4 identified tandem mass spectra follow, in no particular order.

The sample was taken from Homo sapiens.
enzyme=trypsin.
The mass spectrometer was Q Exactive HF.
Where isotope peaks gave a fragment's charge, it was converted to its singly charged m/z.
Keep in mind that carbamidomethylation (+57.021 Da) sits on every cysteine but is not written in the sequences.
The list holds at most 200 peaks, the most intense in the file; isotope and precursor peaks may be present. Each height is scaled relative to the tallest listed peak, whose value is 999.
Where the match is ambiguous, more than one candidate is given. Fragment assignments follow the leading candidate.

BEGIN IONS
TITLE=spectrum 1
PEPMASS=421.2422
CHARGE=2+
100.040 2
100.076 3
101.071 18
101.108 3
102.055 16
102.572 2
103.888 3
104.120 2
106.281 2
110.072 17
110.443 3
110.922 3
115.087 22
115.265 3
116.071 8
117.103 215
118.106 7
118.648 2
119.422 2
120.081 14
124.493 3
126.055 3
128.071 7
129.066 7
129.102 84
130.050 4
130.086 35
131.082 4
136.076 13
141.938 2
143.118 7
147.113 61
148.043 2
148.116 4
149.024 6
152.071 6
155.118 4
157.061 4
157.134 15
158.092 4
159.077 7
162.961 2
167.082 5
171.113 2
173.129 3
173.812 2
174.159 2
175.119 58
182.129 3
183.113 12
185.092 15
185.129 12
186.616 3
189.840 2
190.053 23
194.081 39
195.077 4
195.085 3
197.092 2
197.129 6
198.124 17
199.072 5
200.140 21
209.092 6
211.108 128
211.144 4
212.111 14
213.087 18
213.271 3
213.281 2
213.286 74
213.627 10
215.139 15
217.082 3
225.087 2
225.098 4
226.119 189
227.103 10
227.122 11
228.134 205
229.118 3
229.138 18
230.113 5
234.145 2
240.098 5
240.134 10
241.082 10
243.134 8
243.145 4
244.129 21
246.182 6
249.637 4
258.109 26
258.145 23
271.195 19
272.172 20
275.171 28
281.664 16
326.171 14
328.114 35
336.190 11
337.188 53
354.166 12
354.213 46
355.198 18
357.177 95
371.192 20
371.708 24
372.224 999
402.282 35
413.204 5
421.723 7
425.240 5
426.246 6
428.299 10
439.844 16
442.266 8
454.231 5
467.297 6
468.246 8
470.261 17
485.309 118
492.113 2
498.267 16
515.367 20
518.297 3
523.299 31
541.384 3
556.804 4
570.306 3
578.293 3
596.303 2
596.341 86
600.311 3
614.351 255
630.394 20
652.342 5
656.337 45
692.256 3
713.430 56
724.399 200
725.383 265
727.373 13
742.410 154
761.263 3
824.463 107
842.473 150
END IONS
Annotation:
ion	m/z
y1	147.113
y2	275.171
y3	372.224
y4	485.309
y5	614.351
y6	742.410
y6^2+	371.708
b2	228.134
b3	357.177
b4	470.261
y1-H2O	129.102
y1-NH3	130.086
y2-NH3	258.145
y3-H2O	354.213
y3-NH3	355.198
y4-H2O	467.297
y5-H2O	596.341
y6-H2O	724.399
y6-NH3	725.383
b2-NH3	211.108
a2	200.140
a4	442.266
int. PQ-CO	198.124
int. IP	211.144
int. EI-CO	215.139
int. PQ	226.119
int. QE-CO	230.113
int. QE-H2O	240.098
int. EI	243.134
int. QE	258.109
int. QEI	371.192
int. QEIP	468.246
immonium Q	101.071
immonium K	101.108
immonium E	102.055
y1 isotope	148.116
b2-NH3 isotope	212.111
int. PQ isotope	227.122
b2 isotope	229.138
Match: VQEIPQK
Confidence: 99%

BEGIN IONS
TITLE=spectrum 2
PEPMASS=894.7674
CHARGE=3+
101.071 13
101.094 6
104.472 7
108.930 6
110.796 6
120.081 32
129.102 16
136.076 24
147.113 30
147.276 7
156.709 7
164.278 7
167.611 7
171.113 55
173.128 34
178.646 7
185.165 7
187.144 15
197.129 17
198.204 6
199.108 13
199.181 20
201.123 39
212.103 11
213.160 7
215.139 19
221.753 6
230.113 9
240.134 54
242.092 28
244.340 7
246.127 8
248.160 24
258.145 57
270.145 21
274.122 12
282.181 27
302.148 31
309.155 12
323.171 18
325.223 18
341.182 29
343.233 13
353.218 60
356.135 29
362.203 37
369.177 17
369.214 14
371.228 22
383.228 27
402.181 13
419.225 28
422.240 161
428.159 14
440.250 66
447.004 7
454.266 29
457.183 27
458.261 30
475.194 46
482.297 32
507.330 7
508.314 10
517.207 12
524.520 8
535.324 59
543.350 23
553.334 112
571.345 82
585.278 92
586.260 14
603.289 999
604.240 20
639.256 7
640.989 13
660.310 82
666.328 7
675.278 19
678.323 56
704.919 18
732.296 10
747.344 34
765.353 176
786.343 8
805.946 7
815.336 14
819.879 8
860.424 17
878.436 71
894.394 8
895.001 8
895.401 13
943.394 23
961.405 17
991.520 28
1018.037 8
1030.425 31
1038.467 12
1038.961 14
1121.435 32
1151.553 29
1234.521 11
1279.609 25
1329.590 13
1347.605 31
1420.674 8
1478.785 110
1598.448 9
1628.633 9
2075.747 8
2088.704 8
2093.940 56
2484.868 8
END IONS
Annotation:
ion	m/z
y1	147.113
y5^2+	270.145
b2	171.113
b3	258.145
b5	475.194
b6	603.289
b6^2+	302.148
y1-H2O	129.102
b3-H2O	240.134
b5-H2O	457.183
b6-H2O	585.278
b6-NH3	586.260
int. PAI	282.181
immonium F	120.081
Match: AVSCGKPAIPENGCIEELAFTFGSK
Confidence: 85%

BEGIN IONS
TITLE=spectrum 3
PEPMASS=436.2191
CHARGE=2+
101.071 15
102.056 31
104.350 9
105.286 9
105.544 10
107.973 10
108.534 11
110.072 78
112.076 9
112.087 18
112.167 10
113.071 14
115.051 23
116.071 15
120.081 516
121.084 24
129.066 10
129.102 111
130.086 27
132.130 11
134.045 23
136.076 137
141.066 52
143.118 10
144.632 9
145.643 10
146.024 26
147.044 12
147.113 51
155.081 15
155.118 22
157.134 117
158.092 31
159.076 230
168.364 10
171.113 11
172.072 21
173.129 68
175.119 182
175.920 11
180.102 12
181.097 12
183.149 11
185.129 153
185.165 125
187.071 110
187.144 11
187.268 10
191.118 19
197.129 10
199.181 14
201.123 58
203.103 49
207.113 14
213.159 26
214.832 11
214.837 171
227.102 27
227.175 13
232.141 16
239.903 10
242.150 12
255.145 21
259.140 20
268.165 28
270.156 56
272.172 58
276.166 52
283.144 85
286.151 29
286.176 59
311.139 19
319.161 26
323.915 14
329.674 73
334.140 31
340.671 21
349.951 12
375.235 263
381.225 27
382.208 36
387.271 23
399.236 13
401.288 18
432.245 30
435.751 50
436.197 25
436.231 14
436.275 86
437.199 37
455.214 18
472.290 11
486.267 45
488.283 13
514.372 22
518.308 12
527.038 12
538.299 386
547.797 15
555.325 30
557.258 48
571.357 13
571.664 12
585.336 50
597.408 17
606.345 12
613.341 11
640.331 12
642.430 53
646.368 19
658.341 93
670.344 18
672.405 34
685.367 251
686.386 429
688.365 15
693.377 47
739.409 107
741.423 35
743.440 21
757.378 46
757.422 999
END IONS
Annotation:
ion	m/z
y1	175.119
y2	276.166
y3	375.235
y4	538.299
y5	685.367
b2	187.071
b3	334.140
y1-NH3	158.092
y2-NH3	259.140
a2	159.076
immonium R-NH3	112.087
immonium F	120.081
immonium Y	136.076
immonium F isotope	121.084
Match: DAFYVTR
Confidence: 90%

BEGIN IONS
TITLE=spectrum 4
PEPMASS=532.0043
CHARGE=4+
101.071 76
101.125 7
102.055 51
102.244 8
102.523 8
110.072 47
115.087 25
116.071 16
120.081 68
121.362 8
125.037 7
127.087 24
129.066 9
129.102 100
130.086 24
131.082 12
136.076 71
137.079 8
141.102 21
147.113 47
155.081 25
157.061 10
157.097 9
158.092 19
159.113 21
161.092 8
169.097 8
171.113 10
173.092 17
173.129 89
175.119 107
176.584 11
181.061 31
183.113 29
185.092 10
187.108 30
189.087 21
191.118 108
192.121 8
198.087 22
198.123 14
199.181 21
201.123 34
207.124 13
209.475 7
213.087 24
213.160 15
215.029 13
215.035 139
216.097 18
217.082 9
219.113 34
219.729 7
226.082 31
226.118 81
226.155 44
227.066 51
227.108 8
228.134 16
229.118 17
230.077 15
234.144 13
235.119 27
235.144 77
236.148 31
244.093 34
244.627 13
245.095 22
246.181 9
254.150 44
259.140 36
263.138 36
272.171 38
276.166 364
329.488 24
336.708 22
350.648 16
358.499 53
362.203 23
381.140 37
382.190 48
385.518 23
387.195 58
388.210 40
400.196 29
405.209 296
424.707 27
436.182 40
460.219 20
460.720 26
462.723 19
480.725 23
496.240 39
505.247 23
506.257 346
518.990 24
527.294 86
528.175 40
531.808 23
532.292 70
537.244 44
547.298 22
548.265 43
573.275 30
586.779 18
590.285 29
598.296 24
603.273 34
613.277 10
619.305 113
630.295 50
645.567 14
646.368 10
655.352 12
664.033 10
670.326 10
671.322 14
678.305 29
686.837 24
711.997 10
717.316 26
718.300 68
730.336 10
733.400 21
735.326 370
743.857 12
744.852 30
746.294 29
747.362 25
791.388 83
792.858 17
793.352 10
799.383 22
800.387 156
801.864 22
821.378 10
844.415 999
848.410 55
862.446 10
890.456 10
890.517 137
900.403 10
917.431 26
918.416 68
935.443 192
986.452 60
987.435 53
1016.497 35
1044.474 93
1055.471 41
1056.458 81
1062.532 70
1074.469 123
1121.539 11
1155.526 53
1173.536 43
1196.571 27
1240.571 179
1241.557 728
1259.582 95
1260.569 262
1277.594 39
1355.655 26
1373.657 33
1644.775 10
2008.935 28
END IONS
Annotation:
ion	m/z
y1	175.119
y2	276.166
y3	405.209
y4	506.257
y6	735.326
y7	848.410
y7^2+	424.707
y8	935.443
y10	1121.539
y12	1355.655
b2	244.093
b12	1277.594
y1-NH3	158.092
y2-NH3	259.140
y3-H2O	387.195
y4-H2O^2+	244.627
y5-H2O	603.273
y6-H2O	717.316
y6-NH3	718.300
y8-H2O	917.431
y8-NH3	918.416
y9-H2O	1016.497
b2-H2O	226.082
b2-NH3	227.066
b4-NH3	381.140
b5-NH3	528.175
b9-H2O	986.452
b9-NH3	987.435
b10-NH3	1074.469
b10-H2O^2+	537.244
b11-NH3	1173.536
b11-H2O^2+	586.779
b12-H2O	1259.582
b12-NH3	1260.569
b12-H2O^2+	630.295
b13-NH3	1373.657
b13-H2O^2+	686.837
b14-H2O^2+	743.857
b15-NH3^2+	801.864
a1	101.071
a2	216.097
int. GP-CO	127.087
int. GP	155.081
int. SV-CO	159.113
int. SV-H2O	169.097
int. SL-CO	173.129
int. SL-H2O	183.113
int. SV	187.108
int. DT-CO	189.087
int. SL	201.123
int. PH-CO	207.124
int. DT	217.082
int. PK	226.155
int. LN	228.134
int. ND	230.077
int. PH	235.119
int. PM(ox)	245.095
int. PKPHS	547.298
int. PKPHSV	646.368
immonium E	102.055
immonium H	110.072
Match: QDGPM(ox)PKPHSVSLNDTETR
Confidence: 99%